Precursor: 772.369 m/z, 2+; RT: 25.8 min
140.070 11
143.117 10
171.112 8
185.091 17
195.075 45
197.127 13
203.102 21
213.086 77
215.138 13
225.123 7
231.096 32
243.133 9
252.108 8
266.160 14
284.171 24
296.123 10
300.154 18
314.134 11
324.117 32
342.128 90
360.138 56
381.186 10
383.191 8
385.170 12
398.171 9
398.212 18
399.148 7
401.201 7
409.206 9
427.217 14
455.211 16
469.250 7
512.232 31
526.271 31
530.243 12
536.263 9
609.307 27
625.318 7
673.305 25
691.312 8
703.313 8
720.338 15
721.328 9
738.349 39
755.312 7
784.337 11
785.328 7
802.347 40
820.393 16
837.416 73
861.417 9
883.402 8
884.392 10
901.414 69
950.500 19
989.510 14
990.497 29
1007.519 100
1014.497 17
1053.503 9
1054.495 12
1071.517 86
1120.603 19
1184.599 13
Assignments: {"1007.519": "y10-CH4SO", "342.128": "b3-H2O", "1071.517": "y10", "213.086": "b2-H2O", "837.416": "y8-CH4SO", "901.414": "y8", "360.138": "b3", "802.347": "y7", "738.349": "y7-CH4SO", "231.096": "b2", "526.271": "y5", "512.232": "b5-H2O", "609.307": "y6-CH4SO", "673.305": "y6", "284.171": "y2", "203.102": "a2", "950.500": "y9-CH4SO", "1120.603": "y11-CH4SO", "398.212": "y3", "300.154": "internal-EIG", "1014.497": "y9", "455.211": "b4-H2O", "266.160": "y2-H2O", "215.138": "internal-EI-CO", "1184.599": "y11", "530.243": "b5", "1054.495": "y10-NH3", "784.337": "y7-H2O", "381.186": "y3-NH3", "143.117": "internal-IG-CO", "884.392": "y8-NH3", "243.133": "internal-EI", "536.263": "y10++", "1053.503": "y10-H2O", "252.108": "internal-NH", "883.402": "y8-H2O", "171.112": "internal-IG", "469.250": "y4", "785.328": "y7-NH3", "225.123": "internal-EI-H2O", "625.318": "b6-H2O", "401.201": "internal-TEIG"}
Suggested sequence: ETEIGIVEM[Oxidation]GANHK - firm
PTMs: oxidation on M9; Monoisotopic mass: 1542.7348 Da; Backbone bonds with an ion: 11 of 13; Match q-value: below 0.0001; Source protein: UDP-N-acetylmuramoyl-tripeptide--D-alanyl-D-alanine ligase (murF, A5FJN0); Location: 141-154; Organism: Flavobacterium johnsoniae; Measured neutral mass: 1542.723 Da

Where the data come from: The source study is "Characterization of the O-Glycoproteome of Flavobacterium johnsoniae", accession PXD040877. The sample originates from Flavobacterium johnsoniae UW101. The sample: strain: UW101; material: soluble fraction; extract: SDS-PAGE gel bands, trypsin digest. Peptides were produced with trypsin as the protease. Mass spectrometer: Orbitrap Fusion Lumos.